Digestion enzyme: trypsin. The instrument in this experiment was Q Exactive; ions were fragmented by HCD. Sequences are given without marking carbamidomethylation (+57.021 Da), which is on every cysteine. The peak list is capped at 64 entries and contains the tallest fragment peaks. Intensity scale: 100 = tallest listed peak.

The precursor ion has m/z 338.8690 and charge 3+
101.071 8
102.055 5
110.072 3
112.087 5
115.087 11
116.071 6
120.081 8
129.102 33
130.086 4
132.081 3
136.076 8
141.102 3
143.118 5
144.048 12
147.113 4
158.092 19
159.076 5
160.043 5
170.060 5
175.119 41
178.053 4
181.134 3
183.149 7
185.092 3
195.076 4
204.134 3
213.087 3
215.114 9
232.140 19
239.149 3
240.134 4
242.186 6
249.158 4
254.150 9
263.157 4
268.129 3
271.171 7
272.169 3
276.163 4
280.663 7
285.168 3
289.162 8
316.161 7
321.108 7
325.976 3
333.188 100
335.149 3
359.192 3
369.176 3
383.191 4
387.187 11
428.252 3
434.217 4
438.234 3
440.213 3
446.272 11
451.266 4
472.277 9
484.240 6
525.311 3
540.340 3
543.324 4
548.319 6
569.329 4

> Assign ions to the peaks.
E immonium (102.055), R-NH3 immonium (112.087), y1-NH3 (158.092), int TG (159.076), y1 (175.119), y2-NH3 (215.114), y2 (232.140), b2 (242.186), y5-H2O²⁺ (263.157), y5²⁺ (272.169), b5-H2O²⁺ (276.163), b5²⁺ (285.168), y3-NH3 (316.161), y3 (333.188), int KET (359.192), y4 (446.272), b4 (472.277), y5-H2O (525.311), y5 (543.324), b5 (569.329)

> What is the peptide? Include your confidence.
  LKETPITGR	0.98

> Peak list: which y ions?
y1, y2, y3, y4 and y5.

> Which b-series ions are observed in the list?
b2, b4 and b5.